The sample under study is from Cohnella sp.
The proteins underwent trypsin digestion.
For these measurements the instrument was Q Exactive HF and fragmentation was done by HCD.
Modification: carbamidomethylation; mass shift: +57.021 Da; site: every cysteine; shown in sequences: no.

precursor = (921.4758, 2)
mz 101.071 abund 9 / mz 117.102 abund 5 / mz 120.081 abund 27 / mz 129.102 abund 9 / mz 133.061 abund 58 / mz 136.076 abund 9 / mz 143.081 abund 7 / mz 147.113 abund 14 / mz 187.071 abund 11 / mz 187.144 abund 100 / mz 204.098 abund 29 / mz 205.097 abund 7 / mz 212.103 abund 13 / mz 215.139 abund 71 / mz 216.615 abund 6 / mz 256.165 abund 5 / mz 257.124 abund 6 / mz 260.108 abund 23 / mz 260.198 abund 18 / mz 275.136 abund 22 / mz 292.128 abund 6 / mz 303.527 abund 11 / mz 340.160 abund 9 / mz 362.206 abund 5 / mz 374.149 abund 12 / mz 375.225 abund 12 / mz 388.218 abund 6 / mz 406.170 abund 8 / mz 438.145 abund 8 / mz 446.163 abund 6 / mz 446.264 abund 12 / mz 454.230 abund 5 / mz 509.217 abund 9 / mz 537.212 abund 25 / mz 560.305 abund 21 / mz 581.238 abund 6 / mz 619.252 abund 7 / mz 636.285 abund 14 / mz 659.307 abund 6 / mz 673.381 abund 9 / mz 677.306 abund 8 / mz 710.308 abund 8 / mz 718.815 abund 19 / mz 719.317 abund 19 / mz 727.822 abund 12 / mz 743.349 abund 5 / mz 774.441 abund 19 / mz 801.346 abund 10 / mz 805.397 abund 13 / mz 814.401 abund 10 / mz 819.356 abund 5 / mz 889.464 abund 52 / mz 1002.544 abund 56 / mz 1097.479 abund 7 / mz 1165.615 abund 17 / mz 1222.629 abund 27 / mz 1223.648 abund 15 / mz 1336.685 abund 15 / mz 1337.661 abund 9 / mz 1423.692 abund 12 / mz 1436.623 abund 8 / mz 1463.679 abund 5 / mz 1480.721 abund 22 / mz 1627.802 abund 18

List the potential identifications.
TIFGSNGYIDTLNADLK
Certainty: 90%
Other contenders: none close

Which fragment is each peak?
imm(F)	120.081
y1-H2O	129.102
imm(Y)	136.076
y1	147.113
int. AD	187.071
a2	187.144
int. FG	205.097
b2	215.139
y2	260.198
int. FGS	292.128
b3	362.206
y3	375.225
int. FGSN	406.170
y4	446.264
y5	560.305
b7-H2O	659.307
y6	673.381
y7	774.441
y15-H2O++	805.397
y15++	814.401
y8	889.464
y9	1002.544
y10	1165.615
y11	1222.629
y12	1336.685
y13	1423.692
y14-NH3	1463.679
y14	1480.721
y15	1627.802

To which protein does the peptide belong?
Trigger factor (tig, A0ABT6TFU6, Cohnella hashimotonis), residues 398 to 414.

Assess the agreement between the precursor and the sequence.
Expected m/z 921.4676; deviation +8.9 ppm.

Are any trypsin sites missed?
None.

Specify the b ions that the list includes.
b2 and b3.